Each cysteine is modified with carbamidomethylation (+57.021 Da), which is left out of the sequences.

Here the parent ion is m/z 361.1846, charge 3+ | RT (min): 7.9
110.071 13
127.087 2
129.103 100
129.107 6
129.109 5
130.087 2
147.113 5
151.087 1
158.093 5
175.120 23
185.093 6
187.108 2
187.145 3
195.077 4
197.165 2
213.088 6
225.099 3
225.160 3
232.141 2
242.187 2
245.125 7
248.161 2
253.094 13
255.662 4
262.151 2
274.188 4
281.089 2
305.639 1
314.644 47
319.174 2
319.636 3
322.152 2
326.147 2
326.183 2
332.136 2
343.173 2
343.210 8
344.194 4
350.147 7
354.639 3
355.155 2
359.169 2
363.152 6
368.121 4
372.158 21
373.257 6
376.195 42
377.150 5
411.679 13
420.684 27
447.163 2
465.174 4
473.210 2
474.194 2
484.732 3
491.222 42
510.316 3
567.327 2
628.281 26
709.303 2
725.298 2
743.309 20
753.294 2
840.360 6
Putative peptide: LKPDHDGGSR
Reliability: high
Mods: none; Calculated monoisotopic mass: 1080.5312 Da; Error: +0.7 ppm; Organism: Homo sapiens; Observed mass: 1080.532 Da
Matched peaks:
175.120	y1
262.151	y2
319.174	y3
376.195	y4
491.222	y5
628.281	y6
314.644	y6(2+)
743.309	y7
372.158	y7(2+)
840.360	y8
420.684	y8(2+)
484.732	y9(2+)
242.187	b2
158.093	y1-17
245.125	y2-17
151.087	y3-18(2+)
359.169	y4-17
473.210	y5-18
474.194	y5-17
305.639	y6-18(2+)
725.298	y7-18
363.152	y7-18(2+)
411.679	y8-18(2+)
225.160	b2-17
185.093	internal PD-28
213.088	internal PD
225.099	internal DH-28
253.094	internal DH
350.147	internal PDH
368.121	internal DHD
465.174	internal PDHD
110.071	immonium H

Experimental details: Species sampled: Homo sapiens. Recorded for this sample: clinical group: histologically normal; time: adult; material: heart; extract: SDS-PAGE gel protein fractionation; method: gel fractionation, LTQ Orbitrap Elite; fraction: 02. Spectra were acquired by HCD fragmentation.